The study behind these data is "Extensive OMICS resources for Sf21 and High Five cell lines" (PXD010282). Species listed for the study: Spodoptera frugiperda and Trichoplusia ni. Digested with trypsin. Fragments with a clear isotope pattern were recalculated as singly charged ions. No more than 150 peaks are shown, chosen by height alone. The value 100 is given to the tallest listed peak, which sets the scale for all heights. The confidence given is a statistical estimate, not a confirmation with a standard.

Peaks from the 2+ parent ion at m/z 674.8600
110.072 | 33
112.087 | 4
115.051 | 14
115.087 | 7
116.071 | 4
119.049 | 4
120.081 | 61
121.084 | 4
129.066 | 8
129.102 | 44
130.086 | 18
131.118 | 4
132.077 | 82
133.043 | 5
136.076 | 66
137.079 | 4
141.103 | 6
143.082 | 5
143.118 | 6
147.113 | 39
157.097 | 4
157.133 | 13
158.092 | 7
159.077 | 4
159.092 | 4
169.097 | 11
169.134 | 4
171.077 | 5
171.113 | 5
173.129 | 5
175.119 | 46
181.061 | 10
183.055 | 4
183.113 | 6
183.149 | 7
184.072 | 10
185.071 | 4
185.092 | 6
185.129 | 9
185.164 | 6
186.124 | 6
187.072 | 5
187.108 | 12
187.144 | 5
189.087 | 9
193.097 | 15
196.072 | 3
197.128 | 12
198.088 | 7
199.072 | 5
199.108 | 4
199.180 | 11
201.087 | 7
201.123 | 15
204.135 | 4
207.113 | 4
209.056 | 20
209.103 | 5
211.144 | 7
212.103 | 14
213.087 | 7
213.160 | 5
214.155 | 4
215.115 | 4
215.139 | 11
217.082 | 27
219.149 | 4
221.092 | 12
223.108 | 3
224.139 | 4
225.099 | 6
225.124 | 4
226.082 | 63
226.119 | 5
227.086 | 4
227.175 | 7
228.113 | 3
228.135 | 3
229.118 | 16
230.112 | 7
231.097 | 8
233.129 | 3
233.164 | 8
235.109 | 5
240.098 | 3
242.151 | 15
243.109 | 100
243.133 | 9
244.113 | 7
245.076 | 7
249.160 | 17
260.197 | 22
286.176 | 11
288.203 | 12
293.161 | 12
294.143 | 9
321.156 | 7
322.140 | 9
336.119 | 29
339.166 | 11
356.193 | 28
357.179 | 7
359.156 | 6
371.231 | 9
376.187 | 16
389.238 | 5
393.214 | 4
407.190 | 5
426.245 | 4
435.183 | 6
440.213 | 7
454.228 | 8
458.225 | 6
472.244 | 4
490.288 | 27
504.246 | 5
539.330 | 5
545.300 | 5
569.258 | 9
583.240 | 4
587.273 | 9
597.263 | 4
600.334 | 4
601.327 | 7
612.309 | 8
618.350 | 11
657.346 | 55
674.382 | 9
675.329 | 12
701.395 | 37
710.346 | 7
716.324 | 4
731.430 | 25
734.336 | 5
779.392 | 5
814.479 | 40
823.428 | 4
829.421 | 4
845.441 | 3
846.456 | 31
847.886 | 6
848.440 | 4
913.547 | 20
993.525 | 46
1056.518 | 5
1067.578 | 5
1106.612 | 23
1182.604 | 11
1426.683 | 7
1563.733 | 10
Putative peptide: NQLFDLQTEIK
Conf.: very strong
Modifications: none; Elemental formula: C60H97N15O20; Theoretical neutral mass: 1347.7034 Da; Cleavages seen: 9 of 10; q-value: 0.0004; Order not fixed by the main ion series: N1-Q2
Matched peaks:
ion	m/z
b(2)	243.109
b(2)-NH3	226.082
immonium F	120.081
y(8)	993.525
y(1)-H2O	129.102
y(1)	147.113
y(7)	846.456
b(3)	356.193
y(4)	490.288
y(6)	731.430
y(9)	1106.612
y(2)	260.197
y(1)-NH3	130.086
internal LFD	376.187
b(3)-NH3	339.166
y(5)	618.350
y(3)-H2O	371.231
b(2) M+1	244.113
internal DLQ	357.179
internal DLQT	458.225
b(2)-H2O	225.099
internal QTE	359.156
internal QLFD	504.246
y(3)	389.238
y(9)-NH3++	545.300
immonium F M+1	121.084
b(2)-NH3 M+1	227.086
y(5)-H2O	600.334
internal LQTE	472.244
a(2)	215.115